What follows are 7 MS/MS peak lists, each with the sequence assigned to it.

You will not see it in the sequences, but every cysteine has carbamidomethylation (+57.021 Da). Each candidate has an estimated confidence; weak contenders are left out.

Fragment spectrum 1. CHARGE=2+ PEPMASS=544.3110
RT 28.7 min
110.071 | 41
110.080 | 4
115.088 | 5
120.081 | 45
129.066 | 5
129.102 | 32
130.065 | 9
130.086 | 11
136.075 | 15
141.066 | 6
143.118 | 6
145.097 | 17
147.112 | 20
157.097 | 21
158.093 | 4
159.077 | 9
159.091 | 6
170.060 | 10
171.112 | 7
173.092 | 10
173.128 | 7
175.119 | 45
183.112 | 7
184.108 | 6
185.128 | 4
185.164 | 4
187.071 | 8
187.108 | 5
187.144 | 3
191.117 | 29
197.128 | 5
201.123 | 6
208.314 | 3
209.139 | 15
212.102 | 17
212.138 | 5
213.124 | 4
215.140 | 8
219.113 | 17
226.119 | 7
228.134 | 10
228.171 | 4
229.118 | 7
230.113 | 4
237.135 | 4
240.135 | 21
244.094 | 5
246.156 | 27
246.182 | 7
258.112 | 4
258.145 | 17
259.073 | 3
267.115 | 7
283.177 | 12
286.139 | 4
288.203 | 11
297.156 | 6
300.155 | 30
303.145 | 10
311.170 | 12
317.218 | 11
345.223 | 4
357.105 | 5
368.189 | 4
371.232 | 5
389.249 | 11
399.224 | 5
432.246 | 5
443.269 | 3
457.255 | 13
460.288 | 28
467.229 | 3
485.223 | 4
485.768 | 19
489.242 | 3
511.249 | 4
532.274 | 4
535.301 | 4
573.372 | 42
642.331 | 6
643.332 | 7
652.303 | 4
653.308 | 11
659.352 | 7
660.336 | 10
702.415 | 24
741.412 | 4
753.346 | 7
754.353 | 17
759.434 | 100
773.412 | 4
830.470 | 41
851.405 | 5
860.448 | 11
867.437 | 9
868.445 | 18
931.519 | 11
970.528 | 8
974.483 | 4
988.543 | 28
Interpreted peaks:
int(AG): 129.07
a2: 129.10
int(GT-H2O): 141.07
int(TA-CO): 145.10
b2: 157.10
y1-NH3: 158.09
int(GT): 159.08
int(TA): 173.09
y1: 175.12
int(LA): 185.13
int(GE): 187.07
int(TL-CO): 187.14
int(TL-H2O): 197.13
int(GTA-H2O): 212.10
int(TL): 215.14
int(GTA): 230.11
b3-H2O: 240.14
b3: 258.15
y2: 288.20
int(GEL): 300.16
b4-H2O: 311.17
b5-H2O: 368.19
y3: 389.25
y9-H2O++: 457.26
y4: 460.29
y10-H2O++: 485.77
precursor-H2O++: 535.30
y5: 573.37
y6: 702.42
y7: 759.43
y8: 830.47
y9: 931.52
y10-H2O: 970.53
y10: 988.54
Matches:
1. VGTAGELATLR: 99%
Theoretical neutral mass: 1086.6033 Da | Precursor error: +3.8 ppm

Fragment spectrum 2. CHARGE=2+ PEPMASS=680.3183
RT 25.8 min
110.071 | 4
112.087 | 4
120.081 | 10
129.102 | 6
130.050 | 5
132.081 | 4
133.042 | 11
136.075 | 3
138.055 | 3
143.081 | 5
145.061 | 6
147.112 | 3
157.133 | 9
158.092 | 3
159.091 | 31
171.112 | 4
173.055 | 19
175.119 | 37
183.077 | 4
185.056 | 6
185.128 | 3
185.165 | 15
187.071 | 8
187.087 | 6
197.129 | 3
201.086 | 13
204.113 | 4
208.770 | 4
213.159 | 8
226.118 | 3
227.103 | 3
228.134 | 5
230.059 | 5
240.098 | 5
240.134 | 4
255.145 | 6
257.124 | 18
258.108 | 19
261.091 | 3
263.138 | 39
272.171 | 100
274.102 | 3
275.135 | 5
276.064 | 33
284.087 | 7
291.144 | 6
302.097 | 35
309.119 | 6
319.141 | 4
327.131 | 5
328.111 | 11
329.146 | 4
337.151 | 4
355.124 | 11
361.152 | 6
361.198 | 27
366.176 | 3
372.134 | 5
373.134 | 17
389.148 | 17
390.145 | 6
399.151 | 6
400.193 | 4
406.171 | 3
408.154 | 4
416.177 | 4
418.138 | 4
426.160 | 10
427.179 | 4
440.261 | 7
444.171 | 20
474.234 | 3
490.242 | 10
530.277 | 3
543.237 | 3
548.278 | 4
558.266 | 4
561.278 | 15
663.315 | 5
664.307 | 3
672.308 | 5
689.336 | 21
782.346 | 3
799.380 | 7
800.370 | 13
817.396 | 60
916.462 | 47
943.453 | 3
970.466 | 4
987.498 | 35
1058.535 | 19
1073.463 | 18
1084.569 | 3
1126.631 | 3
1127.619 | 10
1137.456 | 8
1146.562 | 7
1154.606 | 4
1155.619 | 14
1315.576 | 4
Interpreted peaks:
imm. R-NH3: 112.09
int(AA): 143.08
a2: 145.06
y1-NH3: 158.09
imm. W: 159.09
int(AV): 171.11
b2: 173.06
y1: 175.12
int(EA-H2O): 183.08
int(GE): 187.07
int(EA): 201.09
int(VQ): 228.13
int(GEA-H2O): 240.10
int(QQ): 257.12
int(GEA): 258.11
a3: 274.10
b3-H2O: 284.09
b3: 302.10
int(QAE): 329.15
b4-H2O: 355.12
y2: 361.20
b4: 373.13
y6-H2O++: 400.19
a5: 416.18
b5-H2O: 426.16
b5: 444.17
y3: 490.24
b6: 543.24
y4: 561.28
y5-NH3: 672.31
y5: 689.34
y6-H2O: 799.38
y6-NH3: 800.37
y6: 817.40
y7: 916.46
y8-NH3: 970.47
y8: 987.50
y9: 1058.54
Matches:
1. DGEAAVQQAEWR: 99%
Theoretical neutral mass: 1358.6215 Da | Precursor error: +0.4 ppm

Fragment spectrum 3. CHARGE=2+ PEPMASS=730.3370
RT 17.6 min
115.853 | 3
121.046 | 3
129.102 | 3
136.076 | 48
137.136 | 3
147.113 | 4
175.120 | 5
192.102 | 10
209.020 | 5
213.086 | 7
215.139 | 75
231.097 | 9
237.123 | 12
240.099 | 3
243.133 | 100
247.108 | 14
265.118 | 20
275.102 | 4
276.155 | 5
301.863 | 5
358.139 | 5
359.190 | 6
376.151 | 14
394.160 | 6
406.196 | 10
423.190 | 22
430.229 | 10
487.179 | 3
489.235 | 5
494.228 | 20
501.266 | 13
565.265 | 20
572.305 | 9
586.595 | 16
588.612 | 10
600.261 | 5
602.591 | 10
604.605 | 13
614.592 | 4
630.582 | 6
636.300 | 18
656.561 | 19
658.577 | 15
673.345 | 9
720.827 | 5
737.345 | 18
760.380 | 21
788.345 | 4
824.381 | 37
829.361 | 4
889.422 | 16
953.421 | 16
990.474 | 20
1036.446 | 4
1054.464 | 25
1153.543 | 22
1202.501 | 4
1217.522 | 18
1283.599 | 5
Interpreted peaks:
y1-H2O: 129.10
imm. Y: 136.08
y1: 147.11
int(TE-H2O): 213.09
a2: 215.14
int(TE): 231.10
int(YT-CO): 237.12
b2: 243.13
int(YT-H2O): 247.11
int(YT): 265.12
y2: 276.16
y3-CH4SO: 359.19
int(EYT-H2O): 376.15
int(EYT): 394.16
b3: 406.20
y3: 423.19
y4-CH4SO: 430.23
b4-H2O: 489.24
y4: 494.23
y5-CH4SO: 501.27
y5: 565.27
y6-CH4SO: 572.31
y11-H2O++: 600.26
y7: 737.35
y8-CH4SO: 760.38
b7: 824.38
y9-CH4SO: 889.42
y9: 953.42
y10-CH4SO: 990.47
y10-H2O: 1036.45
y10: 1054.46
y11-CH4SO: 1153.54
y11: 1217.52
Matches:
1. IEYTESTAAAM(+15.99)EK: 99%
Theoretical neutral mass: 1458.6548 Da | Precursor error: +3.2 ppm

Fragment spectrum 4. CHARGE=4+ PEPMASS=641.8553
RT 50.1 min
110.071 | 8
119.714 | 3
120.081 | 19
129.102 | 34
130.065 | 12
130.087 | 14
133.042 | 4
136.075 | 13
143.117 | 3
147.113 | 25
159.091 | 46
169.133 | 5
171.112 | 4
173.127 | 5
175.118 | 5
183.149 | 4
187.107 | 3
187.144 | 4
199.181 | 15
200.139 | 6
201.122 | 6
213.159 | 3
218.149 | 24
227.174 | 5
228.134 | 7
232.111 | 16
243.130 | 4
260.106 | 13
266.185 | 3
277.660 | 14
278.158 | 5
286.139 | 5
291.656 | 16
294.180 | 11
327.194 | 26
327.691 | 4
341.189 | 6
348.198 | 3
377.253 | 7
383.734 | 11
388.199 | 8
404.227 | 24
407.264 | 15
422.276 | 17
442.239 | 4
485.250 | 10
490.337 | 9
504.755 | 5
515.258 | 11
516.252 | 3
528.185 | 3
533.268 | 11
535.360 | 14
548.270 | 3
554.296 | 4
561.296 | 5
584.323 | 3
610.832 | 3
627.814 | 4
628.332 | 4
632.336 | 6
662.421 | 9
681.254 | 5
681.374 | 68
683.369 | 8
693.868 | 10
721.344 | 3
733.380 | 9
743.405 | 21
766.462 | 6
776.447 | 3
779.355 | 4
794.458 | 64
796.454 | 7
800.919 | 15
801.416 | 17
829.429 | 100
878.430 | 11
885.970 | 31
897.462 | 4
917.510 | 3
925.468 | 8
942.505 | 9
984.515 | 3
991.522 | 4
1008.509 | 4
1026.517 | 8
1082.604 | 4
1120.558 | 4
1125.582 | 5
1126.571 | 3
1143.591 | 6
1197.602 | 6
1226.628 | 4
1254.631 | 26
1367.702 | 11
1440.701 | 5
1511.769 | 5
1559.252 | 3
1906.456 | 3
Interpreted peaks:
y1-H2O: 129.10
y1-NH3: 130.09
a1: 133.04
int(IG-CO): 143.12
y1: 147.11
imm. W: 159.09
int(IG): 171.11
int(VS): 187.11
int(II-CO): 199.18
y2-H2O: 200.14
y2-NH3: 201.12
int(VI): 213.16
y2: 218.15
int(II): 227.17
a2: 232.11
b4++: 243.13
b2: 260.11
int(IGD): 286.14
b5++: 291.66
int(PPV): 294.18
b6++: 341.19
b3: 388.20
y3: 404.23
int(PPVI): 407.26
int(VKPP): 422.28
b4: 485.25
y4-H2O: 515.26
y4: 533.27
y5: 632.34
b6: 681.37
y12++: 693.87
y6: 733.38
y13++: 743.41
a7: 766.46
b7-H2O: 776.45
b7: 794.46
y14++: 800.92
y14++ isotope: 801.42
y15++: 829.43
y16++: 885.97
y8: 917.51
y17++: 942.51
y10-H2O: 1125.58
y10-NH3: 1126.57
y10: 1143.59
Matches:
1. CVKPPVIIGDVSRPEAITVEWAK: 99%
Theoretical neutral mass: 2563.3832 Da | Precursor error: +3.5 ppm

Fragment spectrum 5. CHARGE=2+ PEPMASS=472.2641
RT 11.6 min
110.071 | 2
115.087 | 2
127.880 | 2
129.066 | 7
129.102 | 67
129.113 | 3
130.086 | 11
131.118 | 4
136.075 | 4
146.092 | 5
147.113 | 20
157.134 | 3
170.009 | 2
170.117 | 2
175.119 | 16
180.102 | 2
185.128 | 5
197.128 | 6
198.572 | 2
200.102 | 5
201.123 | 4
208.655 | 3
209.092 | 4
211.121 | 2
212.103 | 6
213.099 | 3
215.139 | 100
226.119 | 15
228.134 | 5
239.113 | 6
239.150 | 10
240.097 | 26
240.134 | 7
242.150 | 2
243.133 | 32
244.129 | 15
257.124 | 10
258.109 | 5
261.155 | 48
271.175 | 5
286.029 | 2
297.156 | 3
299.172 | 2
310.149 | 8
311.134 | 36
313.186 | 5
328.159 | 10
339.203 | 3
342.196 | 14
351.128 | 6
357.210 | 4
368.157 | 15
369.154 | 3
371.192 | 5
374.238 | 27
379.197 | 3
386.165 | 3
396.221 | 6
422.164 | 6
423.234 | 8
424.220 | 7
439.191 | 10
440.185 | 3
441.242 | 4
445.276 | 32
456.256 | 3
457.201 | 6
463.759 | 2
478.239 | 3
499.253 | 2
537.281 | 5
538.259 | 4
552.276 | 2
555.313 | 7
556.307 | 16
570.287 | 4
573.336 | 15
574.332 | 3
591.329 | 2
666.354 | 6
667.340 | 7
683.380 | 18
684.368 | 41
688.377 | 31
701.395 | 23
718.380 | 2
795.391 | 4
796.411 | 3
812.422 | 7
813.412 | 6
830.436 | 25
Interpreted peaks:
y1-H2O: 129.10
y1-NH3: 130.09
y1: 147.11
int(AL-CO): 157.13
int(AL): 185.13
int(QA): 200.10
a2: 215.14
int(LN): 228.13
int(EQ-H2O): 240.10
b2: 243.13
y2-NH3: 244.13
int(QQ): 257.12
int(EQ): 258.11
y2: 261.16
int(ALN): 299.17
int(QAL): 313.19
int(QQA): 328.16
y3-NH3: 357.21
int(EQQ-H2O): 368.16
b3: 371.19
y3: 374.24
int(EQQ): 386.17
int(QQAL): 441.24
y4: 445.28
int(EQQA): 457.20
b4: 499.25
b5-H2O: 552.28
y5-NH3: 556.31
b5: 570.29
y5: 573.34
y6-NH3: 684.37
y6: 701.40
y7-H2O: 812.42
y7-NH3: 813.41
y7: 830.44
Matches:
1. LEQQALNK: 99%
Theoretical neutral mass: 942.5134 Da | Precursor error: +0.2 ppm

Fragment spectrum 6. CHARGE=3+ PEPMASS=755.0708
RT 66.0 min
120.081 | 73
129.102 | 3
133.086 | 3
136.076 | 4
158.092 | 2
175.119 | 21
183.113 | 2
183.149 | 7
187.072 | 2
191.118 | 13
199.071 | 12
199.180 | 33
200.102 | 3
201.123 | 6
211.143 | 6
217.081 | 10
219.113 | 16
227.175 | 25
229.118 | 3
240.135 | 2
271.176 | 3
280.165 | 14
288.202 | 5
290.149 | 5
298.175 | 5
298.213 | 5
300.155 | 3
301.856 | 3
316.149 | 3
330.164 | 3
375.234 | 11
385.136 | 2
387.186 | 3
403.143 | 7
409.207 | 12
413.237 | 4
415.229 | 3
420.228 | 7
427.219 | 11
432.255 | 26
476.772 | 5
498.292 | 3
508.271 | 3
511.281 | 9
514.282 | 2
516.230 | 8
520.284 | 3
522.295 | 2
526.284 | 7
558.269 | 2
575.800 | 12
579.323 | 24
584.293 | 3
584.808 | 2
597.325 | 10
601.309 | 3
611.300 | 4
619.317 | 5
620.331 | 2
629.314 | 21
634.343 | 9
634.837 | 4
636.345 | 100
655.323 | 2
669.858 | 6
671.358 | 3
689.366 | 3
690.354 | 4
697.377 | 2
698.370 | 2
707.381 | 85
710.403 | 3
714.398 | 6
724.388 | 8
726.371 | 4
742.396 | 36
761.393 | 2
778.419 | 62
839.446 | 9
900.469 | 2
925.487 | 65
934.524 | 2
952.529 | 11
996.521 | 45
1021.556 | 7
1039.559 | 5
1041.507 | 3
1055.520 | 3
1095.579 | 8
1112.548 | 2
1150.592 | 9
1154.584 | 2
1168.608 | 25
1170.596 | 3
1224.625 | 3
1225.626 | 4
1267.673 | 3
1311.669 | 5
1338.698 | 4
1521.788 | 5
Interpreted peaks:
imm. F: 120.08
y1-NH3: 158.09
y1: 175.12
int(LS-H2O): 183.11
int(LP-CO): 183.15
int(AD): 187.07
int(AF-CO): 191.12
int(DT-H2O): 199.07
a2: 199.18
int(AAG): 200.10
int(LS): 201.12
int(LP): 211.14
int(DT): 217.08
int(AF): 219.11
b2: 227.18
int(DL): 229.12
y2-NH3: 271.18
int(PLS-H2O): 280.17
y2: 288.20
int(AFA): 290.15
int(PLS): 298.18
b3: 298.21
int(LAD): 300.16
int(SEV): 316.15
int(TDL): 330.16
y3: 375.23
int(SEVA): 387.19
int(ADTD): 403.14
b4: 413.24
y4-NH3: 415.23
int(TDLP): 427.22
y4: 432.26
b5: 514.28
int(PLSEV): 526.28
y5: 579.32
int(PLSEVA): 597.33
b6-H2O: 611.30
y6-NH3: 619.32
b6: 629.31
y6: 636.35
y7-H2O: 689.37
y7-NH3: 690.35
y7: 707.38
a7: 714.40
b7-H2O: 724.39
b7: 742.40
y15++: 761.39
y8: 778.42
b8: 839.45
y9: 925.49
b9-H2O: 934.52
b9: 952.53
y10: 996.52
b10-H2O: 1021.56
b10: 1039.56
y11: 1095.58
b11-H2O: 1150.59
b11: 1168.61
y12: 1224.63
y12 isotope: 1225.63
b12: 1267.67
y13: 1311.67
b13: 1338.70
y15: 1521.79
Matches:
1. LLADTDLPLSEVAFAAGFGSLR: 99%
Theoretical neutral mass: 2262.1896 Da | Precursor error: +0.4 ppm

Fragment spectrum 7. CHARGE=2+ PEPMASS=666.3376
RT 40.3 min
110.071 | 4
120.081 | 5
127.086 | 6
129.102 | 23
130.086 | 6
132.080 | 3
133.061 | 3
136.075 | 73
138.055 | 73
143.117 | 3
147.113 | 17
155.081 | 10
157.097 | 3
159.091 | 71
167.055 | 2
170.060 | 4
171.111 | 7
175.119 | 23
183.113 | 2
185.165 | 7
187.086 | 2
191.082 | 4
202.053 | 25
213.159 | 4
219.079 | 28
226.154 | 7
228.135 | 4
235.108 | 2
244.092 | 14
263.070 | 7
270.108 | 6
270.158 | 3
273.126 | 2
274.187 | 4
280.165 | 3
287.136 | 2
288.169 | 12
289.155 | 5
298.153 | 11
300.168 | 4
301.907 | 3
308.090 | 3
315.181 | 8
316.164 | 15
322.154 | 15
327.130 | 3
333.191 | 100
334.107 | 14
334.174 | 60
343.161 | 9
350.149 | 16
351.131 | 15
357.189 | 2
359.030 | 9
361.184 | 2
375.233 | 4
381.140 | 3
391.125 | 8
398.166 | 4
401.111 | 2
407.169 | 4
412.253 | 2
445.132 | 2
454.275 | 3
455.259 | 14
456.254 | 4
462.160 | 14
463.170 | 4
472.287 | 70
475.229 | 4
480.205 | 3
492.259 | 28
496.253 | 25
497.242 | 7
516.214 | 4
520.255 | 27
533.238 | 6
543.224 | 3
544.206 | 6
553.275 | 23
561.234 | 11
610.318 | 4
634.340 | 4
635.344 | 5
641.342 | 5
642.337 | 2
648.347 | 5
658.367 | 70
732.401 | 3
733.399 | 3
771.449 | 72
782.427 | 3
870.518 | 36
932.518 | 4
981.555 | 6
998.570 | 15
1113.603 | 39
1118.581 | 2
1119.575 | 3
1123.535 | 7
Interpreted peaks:
b2-CH4SO: 155.08
imm. W: 159.09
y1: 175.12
a2: 191.08
b2: 219.08
b3-CH4SO: 270.11
y2: 274.19
b3: 334.11
int(DQV): 343.16
y3: 375.23
int(M(+15.99)DQ): 391.13
b4-CH4SO: 398.17
b4-NH3: 445.13
y4-H2O: 454.28
y4-NH3: 455.26
b4: 462.16
y4: 472.29
a5: 533.24
b5-H2O: 543.22
b5-NH3: 544.21
b5: 561.23
b6-CH4SO: 610.32
precursor-CH4SO++: 634.34
y5-NH3: 641.34
y5: 658.37
y6: 771.45
y7: 870.52
y8-NH3: 981.56
y8: 998.57
y9: 1113.60
Matches:
1. AM(+15.99)DQVIWPTVR: 90%
Theoretical neutral mass: 1330.6704 Da | Precursor error: -7.3 ppm

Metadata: The digestion used trypsin. Spectra were recorded on Q Exactive using HCD fragmentation.